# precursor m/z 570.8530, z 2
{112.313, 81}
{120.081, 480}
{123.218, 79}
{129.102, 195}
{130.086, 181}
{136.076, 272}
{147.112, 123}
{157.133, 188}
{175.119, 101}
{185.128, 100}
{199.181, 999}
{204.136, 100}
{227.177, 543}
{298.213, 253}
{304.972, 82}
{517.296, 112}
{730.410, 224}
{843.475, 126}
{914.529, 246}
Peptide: IIALGGVGE(+14.02)IGK
P(correct): 0.85
Close rivals: -
Formula: C52H93N13O15; Monoisotopic mass: 1139.6914 Da; Bonds covered: 6 of 11; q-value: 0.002; Organism: Bacillus subtilis; Precursor neutral mass: 1139.691 Da; Residues the ladder does not order: G5-V7, G8-I10
Peak identities: {"129.102": "y1-H2O+", "130.086": "y1-NH3+", "147.112": "y1+", "157.133": "IA-CO internal", "185.128": "IA internal", "199.181": "a2+", "204.136": "y2+", "227.177": "b2+", "298.213": "b3+", "517.296": "y5+", "730.410": "y8+", "914.529": "y10+"}

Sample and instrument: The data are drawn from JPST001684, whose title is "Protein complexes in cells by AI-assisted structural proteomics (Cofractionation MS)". Source organism: Bacillus subtilis subsp. subtilis str. 168. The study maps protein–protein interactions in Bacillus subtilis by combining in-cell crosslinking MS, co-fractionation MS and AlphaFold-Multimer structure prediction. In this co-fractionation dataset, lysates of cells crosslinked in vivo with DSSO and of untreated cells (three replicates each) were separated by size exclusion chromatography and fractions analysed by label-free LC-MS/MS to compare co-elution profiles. Experimental condition: strain: 168. The protease used was trypsin. Instrument | Q Exactive.